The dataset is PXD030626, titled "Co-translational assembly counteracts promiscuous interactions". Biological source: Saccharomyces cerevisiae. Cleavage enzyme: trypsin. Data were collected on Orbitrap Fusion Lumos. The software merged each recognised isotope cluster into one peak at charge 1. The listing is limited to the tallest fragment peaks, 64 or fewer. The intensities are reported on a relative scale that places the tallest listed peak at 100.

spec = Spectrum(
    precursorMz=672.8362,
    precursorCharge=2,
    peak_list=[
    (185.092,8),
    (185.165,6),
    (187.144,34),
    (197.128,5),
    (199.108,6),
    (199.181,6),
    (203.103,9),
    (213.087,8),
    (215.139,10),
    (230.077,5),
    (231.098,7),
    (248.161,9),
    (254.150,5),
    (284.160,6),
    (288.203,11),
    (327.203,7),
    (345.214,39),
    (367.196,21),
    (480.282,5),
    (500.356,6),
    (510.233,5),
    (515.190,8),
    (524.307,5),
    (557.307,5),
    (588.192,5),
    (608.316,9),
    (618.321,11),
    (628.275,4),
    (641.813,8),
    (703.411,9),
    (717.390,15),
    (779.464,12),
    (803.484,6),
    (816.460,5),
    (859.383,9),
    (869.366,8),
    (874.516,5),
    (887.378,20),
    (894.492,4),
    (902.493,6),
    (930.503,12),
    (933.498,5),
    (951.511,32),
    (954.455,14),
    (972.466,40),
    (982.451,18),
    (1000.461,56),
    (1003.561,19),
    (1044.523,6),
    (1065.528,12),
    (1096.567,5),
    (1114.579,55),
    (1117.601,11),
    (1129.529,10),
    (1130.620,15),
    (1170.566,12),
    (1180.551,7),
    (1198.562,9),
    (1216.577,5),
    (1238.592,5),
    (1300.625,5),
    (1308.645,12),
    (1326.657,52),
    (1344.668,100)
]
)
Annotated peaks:
y2	248.161
y3	345.214
y8	894.492
y9	951.511
y10	1114.579
y11^2	608.316
b2	231.098
b5	588.192
b8	887.378
b9	1000.461
b11	1198.562
y3-H2O	327.203
y9-H2O	933.498
y10-H2O	1096.567
b2-H2O	213.087
b8-H2O	869.366
b9-H2O	982.451
b11-H2O	1180.551
a2	203.103
a8	859.383
a9	972.466
a11	1170.566
prec	1344.668
Potential peptides:
* ETYGDLSVLPTK plus a sodium ion in place of a proton (+21.982 Da), site not determined | 0.90
Precursor neutral mass: 1343.658 Da